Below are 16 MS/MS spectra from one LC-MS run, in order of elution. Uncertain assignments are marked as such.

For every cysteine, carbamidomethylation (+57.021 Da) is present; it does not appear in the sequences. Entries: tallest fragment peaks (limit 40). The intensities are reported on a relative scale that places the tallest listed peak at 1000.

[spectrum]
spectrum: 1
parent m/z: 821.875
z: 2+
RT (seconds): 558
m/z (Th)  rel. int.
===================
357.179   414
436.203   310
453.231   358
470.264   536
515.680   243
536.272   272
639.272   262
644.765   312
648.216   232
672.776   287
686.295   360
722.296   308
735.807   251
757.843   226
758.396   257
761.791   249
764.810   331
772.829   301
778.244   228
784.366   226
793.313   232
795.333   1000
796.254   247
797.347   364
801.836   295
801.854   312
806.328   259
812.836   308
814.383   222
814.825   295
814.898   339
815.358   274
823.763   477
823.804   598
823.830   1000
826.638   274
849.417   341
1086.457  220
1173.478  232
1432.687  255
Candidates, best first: no confident match

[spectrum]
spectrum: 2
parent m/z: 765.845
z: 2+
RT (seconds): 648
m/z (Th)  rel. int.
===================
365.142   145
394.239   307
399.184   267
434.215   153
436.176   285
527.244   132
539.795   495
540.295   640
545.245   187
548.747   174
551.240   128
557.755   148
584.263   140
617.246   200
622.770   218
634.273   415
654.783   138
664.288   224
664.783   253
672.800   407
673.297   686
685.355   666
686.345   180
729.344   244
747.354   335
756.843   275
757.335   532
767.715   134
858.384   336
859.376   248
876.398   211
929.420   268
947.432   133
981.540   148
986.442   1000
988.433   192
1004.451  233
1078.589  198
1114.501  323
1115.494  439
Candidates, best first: unidentified

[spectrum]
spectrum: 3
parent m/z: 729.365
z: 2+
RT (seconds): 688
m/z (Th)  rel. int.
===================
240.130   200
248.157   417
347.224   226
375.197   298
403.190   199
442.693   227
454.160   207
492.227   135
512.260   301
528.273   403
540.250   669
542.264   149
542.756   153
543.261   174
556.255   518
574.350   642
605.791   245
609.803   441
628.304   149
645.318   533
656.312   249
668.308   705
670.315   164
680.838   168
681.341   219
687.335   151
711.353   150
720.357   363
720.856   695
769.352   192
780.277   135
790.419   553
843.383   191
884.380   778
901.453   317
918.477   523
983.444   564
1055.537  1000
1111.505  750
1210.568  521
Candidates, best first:
- PAAYHQTDVQVTK - 99%
Elemental formula: C64H100N18O21; Cleavage: one end was not made by the enzyme
Matched peaks: [(240.130, "b3"), (248.157, "y2"), (347.224, "y3"), (375.197, "a4"), (403.190, "b4"), (442.693, "b8^2"), (492.227, "b9^2"), (528.273, "y9^2"), (540.250, "b5"), (556.255, "b10^2"), (574.350, "y5"), (605.791, "b11^2"), (609.803, "y10^2"), (645.318, "y11^2"), (656.312, "b12^2"), (668.308, "b6"), (680.838, "y12^2"), (681.341, "y12^2 isotope"), (720.357, "precursor-18^2"), (720.856, "precursor-17^2"), (769.352, "b7"), (790.419, "y7"), (884.380, "b8"), (901.453, "y8-17"), (918.477, "y8"), (983.444, "b9"), (1055.537, "y9"), (1111.505, "b10"), (1210.568, "b11")]

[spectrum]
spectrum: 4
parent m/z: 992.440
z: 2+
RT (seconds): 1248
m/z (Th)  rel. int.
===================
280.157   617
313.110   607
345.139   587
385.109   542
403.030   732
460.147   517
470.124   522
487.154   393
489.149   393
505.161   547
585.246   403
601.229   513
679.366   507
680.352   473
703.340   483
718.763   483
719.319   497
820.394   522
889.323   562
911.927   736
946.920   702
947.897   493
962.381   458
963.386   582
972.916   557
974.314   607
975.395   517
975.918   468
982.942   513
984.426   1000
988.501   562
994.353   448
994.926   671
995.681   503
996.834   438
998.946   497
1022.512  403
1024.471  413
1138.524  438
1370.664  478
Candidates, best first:
- GEGTCITQN(deam)SQQCMLKK - 40%
Matched peaks: [(345.139, "b4"), (487.154, "b5-18"), (679.366, "y5"), (820.394, "y13^2"), (962.381, "b9"), (1022.512, "y8")]

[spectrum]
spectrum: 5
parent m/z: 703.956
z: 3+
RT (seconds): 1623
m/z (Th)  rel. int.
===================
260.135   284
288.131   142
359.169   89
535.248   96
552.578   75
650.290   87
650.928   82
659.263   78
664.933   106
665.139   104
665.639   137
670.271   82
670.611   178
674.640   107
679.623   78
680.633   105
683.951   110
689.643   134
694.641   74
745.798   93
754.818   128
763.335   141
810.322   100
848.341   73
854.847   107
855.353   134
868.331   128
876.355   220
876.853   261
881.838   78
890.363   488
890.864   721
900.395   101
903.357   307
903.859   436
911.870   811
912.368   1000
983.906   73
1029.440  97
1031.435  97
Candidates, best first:
- TWADECK(carb)FEHNNCLDK - 35%
Matched peaks: [(260.135, "a2"), (288.131, "b2"), (359.169, "b3"), (535.248, "y4"), (745.798, "y11-17^2"), (763.335, "y6"), (810.322, "y12-17^2"), (868.331, "b13^2"), (876.355, "y13^2"), (876.853, "y13^2 isotope"), (900.395, "y7"), (903.357, "y14-17^2"), (903.859, "y14-17^2 isotope"), (911.870, "y14^2"), (912.368, "y14^2 isotope"), (1029.440, "y8")]

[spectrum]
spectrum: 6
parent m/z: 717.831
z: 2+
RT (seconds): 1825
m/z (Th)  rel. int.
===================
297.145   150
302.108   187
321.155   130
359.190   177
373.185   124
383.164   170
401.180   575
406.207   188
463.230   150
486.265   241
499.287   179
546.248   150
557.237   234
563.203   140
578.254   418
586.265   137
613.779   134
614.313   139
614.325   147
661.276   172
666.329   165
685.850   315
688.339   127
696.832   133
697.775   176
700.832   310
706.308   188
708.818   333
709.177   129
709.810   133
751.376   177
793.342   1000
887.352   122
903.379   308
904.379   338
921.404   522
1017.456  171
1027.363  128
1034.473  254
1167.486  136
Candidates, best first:
- VDWLQSQN(deam)GVCK - 98%
Elemental formula: C61H95N17O21S
Matched peaks: [(302.108, "internal DW"), (373.185, "a3"), (383.164, "b3-18"), (401.180, "b3"), (406.207, "y3"), (463.230, "y4"), (578.254, "y5"), (706.308, "y6"), (708.818, "precursor-18^2"), (793.342, "y7"), (903.379, "y8-18"), (904.379, "y8-17"), (921.404, "y8"), (1017.456, "y9-17"), (1034.473, "y9")]

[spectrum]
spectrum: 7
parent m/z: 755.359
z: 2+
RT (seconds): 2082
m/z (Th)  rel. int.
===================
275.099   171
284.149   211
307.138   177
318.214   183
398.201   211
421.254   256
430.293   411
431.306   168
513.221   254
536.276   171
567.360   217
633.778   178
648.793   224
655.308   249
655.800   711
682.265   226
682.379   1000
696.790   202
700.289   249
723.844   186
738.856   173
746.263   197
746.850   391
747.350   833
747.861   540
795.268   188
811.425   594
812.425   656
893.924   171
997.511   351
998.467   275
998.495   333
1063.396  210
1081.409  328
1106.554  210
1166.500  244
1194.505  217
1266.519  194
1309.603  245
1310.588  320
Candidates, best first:
- SLT(-h2o)NDWEDHLAVK - 50%
- SLTND(-h2o)WEDHLAVK - 40%
Matched peaks (best match): [(398.201, "b4"), (421.254, "internal HLAV"), (430.293, "y4"), (513.221, "b5"), (567.360, "y5"), (655.308, "y11^2"), (682.265, "b6-17"), (682.379, "y6"), (746.850, "precursor-17^2"), (811.425, "y7"), (997.511, "y8"), (1063.396, "b9-17"), (1309.603, "y11")]

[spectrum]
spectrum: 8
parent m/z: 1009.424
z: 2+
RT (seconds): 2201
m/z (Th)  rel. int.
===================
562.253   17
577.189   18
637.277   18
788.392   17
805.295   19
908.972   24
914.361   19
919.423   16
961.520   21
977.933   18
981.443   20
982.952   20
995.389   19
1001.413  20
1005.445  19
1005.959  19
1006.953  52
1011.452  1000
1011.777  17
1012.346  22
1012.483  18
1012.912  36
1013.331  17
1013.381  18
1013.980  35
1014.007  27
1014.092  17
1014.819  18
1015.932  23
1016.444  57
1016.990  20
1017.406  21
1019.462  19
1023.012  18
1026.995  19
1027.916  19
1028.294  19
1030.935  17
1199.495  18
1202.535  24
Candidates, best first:
- TDMDNQIVVSDYAQM(ox)DR isolated at M+1 - 35%
Matched peaks: [(577.189, "b5"), (914.361, "y7"), (1001.413, "y8")]

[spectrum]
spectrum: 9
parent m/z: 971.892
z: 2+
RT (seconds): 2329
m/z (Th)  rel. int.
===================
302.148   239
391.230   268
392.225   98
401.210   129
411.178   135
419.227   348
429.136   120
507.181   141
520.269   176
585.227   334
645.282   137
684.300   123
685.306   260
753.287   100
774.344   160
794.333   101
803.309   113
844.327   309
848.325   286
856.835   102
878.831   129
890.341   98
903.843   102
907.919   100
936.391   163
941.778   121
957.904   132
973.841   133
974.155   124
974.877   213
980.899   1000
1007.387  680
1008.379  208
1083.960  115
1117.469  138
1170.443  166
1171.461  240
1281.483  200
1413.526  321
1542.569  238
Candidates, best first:
- FT(-h2o)AVEDQYYCVDCYK - 85%
Elemental formula: C87H119N19O28S2
Matched peaks: [(302.148, "b3"), (401.210, "b4"), (585.227, "y4"), (645.282, "b6"), (684.300, "y5"), (844.327, "y6"), (848.325, "y13-17^2"), (856.835, "y13^2"), (936.391, "b8"), (1007.387, "y7"), (1170.443, "y8"), (1281.483, "y9-17"), (1413.526, "y10"), (1542.569, "y11")]

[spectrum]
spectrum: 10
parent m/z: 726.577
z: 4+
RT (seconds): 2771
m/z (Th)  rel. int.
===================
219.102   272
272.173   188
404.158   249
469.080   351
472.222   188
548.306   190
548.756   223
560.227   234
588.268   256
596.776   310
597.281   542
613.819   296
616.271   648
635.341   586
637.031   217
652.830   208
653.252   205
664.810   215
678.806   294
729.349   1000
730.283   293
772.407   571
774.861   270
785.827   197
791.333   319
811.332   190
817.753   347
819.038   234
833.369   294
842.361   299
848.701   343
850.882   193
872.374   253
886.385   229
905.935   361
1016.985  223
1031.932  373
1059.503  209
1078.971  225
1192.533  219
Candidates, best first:
- TEKPCLLSEYTEN(-nh3)YPCYHSYLPR - 35%
Matched peaks: [(272.173, "y2"), (548.306, "y4"), (588.268, "y9-17^2"), (596.776, "y9^2"), (616.271, "b5"), (635.341, "y5"), (637.031, "y20^4"), (729.349, "b6"), (772.407, "y6"), (774.861, "b13^2"), (791.333, "y12^2"), (833.369, "y13-17^2"), (1078.971, "y17-18^2"), (1192.533, "y9")]

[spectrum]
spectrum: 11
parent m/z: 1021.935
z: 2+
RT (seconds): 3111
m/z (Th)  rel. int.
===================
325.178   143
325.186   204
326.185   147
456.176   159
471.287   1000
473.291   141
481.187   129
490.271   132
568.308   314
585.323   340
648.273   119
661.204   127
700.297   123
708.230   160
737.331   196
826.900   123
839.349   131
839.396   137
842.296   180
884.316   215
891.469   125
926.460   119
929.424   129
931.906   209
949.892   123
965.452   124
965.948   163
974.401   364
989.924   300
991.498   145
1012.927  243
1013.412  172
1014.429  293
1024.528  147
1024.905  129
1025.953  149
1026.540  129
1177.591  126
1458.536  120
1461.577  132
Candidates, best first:
- PNMCGM(ox)YCSDLLNPNLK - 35%
- PNM(ox)CGMYCSDLLNPNLK - 10%
Matched peaks (best match): [(325.186, "internal LNP"), (471.287, "y4"), (568.308, "y5-17"), (1012.927, "precursor-18^2"), (1013.412, "precursor-17^2"), (1458.536, "b12")]

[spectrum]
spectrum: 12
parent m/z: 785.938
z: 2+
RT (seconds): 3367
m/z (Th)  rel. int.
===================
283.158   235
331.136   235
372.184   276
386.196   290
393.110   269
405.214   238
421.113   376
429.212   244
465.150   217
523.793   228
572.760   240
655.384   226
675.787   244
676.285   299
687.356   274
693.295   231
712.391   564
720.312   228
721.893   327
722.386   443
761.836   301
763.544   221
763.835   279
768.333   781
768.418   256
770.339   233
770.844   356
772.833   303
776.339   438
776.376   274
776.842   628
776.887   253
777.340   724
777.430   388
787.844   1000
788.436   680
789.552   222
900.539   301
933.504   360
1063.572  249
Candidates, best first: unidentified

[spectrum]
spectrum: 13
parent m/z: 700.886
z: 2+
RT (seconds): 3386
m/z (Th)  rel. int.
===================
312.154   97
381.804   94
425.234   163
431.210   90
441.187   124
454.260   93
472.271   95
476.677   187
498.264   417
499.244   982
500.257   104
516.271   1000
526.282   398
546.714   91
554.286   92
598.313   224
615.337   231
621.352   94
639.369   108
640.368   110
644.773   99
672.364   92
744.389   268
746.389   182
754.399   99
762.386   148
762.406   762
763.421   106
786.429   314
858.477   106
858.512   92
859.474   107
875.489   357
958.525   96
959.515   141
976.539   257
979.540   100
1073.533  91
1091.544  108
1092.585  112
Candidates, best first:
- LT(-h2o)LDTIFVPNTGK - 30%
- LTLD(-h2o)TIFVPNTGK - 5%
Matched peaks (best match): [(312.154, "internal T(-h2o)LD"), (425.234, "b4"), (498.264, "y5-18"), (499.244, "y5-17"), (516.271, "y5"), (526.282, "b5"), (598.313, "y6-17"), (615.337, "y6"), (621.352, "b6-18"), (639.369, "b6"), (744.389, "y7-18"), (762.406, "y7"), (786.429, "b7"), (875.489, "y8"), (958.525, "y9-18"), (959.515, "y9-17"), (976.539, "y9")]

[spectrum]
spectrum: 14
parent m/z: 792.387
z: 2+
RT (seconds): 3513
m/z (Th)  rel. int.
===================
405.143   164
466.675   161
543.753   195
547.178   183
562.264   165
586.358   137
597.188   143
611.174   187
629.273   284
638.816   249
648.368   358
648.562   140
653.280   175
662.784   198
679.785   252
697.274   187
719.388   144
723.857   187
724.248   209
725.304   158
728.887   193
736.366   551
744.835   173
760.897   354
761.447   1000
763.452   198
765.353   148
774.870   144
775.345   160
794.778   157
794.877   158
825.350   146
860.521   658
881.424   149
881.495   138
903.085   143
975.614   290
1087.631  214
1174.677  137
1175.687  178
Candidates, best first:
- MDM(diox)SNIVLM(ox)LIQK - 20%
- M(diox)DMSNIVLM(ox)LIQK - 20%
Matched peaks (best match): [(611.174, "b5"), (648.368, "y5"), (724.248, "b6"), (761.447, "y6"), (860.521, "y7"), (1087.631, "y9"), (1174.677, "y10"), (1175.687, "y10 isotope")]

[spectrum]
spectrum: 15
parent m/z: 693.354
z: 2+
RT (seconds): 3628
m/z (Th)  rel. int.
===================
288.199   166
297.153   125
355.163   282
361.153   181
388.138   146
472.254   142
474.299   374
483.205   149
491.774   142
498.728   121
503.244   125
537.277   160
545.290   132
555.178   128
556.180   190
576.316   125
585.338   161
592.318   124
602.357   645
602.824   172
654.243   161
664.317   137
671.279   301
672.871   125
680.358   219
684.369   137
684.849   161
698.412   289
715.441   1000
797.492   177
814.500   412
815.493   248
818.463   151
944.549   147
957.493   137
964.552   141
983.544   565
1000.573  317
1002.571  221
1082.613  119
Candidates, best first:
- GCS(-h2o)VGEVLQSVLR - 85%
Elemental formula: C58H100N18O19S
Matched peaks: [(288.199, "y2"), (474.299, "y4"), (576.316, "y11-17^2"), (585.338, "y5-17"), (602.357, "y5"), (671.279, "b7"), (684.849, "precursor-17^2"), (698.412, "y6-17"), (715.441, "y6"), (797.492, "y7-17"), (814.500, "y7"), (983.544, "y9-17"), (1000.573, "y9"), (1082.613, "y10-17")]

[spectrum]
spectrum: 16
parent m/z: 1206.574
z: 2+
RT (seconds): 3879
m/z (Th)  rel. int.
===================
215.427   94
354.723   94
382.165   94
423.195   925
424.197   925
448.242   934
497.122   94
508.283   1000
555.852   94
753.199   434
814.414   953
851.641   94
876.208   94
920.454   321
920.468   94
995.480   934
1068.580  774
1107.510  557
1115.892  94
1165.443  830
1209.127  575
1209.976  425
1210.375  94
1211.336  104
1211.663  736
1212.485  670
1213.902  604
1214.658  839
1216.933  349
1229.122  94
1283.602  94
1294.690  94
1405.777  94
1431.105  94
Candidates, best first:
- HLGDIPWTYAEDTVPALTPCR - 60%
Matched peaks: [(423.195, "b4"), (814.414, "y7"), (920.468, "b8"), (995.480, "y17^2"), (1283.602, "b11")]

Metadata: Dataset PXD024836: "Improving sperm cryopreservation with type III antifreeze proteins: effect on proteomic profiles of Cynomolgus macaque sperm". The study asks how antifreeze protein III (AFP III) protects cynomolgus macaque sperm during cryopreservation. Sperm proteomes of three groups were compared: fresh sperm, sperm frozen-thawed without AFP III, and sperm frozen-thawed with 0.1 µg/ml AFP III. Recorded for this sample: organism: Macaca fascicularis; material: sperm. The proteins underwent trypsin digestion. The peptides were measured on timsTOF Pro.